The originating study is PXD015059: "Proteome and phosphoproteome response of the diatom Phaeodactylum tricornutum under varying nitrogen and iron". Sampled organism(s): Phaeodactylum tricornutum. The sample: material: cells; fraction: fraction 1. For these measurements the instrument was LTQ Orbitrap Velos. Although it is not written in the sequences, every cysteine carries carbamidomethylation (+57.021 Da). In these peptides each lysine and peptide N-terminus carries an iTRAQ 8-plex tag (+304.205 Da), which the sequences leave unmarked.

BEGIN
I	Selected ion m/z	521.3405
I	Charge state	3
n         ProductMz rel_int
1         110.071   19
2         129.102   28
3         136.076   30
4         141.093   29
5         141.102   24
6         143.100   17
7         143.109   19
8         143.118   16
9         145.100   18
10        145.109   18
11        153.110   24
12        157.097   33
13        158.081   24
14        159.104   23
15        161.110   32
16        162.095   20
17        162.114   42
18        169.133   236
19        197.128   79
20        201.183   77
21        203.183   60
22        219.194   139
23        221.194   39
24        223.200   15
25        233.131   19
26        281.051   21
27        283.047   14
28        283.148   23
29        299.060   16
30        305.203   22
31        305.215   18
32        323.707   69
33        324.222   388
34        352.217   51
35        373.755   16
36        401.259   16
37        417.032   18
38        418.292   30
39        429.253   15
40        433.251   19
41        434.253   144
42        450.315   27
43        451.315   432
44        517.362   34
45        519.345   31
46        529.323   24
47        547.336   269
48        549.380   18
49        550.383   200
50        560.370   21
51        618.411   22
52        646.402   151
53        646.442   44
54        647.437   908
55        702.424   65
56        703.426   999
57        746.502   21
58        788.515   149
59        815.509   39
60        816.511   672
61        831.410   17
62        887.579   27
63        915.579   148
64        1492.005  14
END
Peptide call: ELVGLVPVK
Match probability: 99%
Modified residues: only the fixed ones
Elemental formula: C59[13C]14H128N16[15N]2O18
Monoisotopic mass: 1561.0064 Da
Backbone bonds with an ion: 8 of 8
Precursor neutral mass: 1561.000 Da
Assignments: 129.102 int(VG-CO), 157.097 int(VG), 169.133 int(VP-CO), 197.128 int(VP), 305.215 intact tag, 324.222 y3 2+, 373.755 y4 2+, 434.253 b1, 451.315 y1, 519.345 a2, 529.323 b2-H2O, 547.336 b2, 550.383 y2, 618.411 a3, 646.402 b3, 647.437 y3, 703.426 b4, 746.502 y4, 788.515 a5, 816.511 b5, 887.579 a6, 915.579 b6